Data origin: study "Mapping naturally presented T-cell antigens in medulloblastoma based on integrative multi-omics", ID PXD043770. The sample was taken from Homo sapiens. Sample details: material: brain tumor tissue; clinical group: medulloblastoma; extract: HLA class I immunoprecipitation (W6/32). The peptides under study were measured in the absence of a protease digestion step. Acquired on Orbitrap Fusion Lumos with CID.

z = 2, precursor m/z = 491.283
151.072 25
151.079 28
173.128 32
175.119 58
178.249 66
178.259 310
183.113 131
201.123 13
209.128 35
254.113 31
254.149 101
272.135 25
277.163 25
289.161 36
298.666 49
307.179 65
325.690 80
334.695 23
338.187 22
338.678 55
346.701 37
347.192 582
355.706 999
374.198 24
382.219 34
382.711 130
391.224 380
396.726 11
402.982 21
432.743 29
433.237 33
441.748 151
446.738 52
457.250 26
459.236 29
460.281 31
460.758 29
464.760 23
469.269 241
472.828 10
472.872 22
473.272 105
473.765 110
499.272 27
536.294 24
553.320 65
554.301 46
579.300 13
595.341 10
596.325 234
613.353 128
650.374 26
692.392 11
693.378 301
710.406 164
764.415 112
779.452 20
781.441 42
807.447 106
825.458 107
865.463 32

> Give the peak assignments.
y1	175.119
y2	289.161
y5	613.353
y5 2+	307.179
y6	710.406
y6 2+	355.706
y7	781.441
y7 2+	391.224
y8 2+	441.748
b2	201.123
b8	807.447
y2-NH3	272.135
y4-NH3	499.272
y5-NH3	596.325
y5-NH3 2+	298.666
y6-NH3	693.378
y6-NH3 2+	347.192
y7-NH3	764.415
y7-NH3 2+	382.711
y8-NH3	865.463
y8-H2O 2+	432.743
y8-NH3 2+	433.237
b2-H2O	183.113
b3-H2O	254.149
a2	173.128
a8	779.452
internal-PPARN	536.294

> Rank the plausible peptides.
VTAPPARNR (high)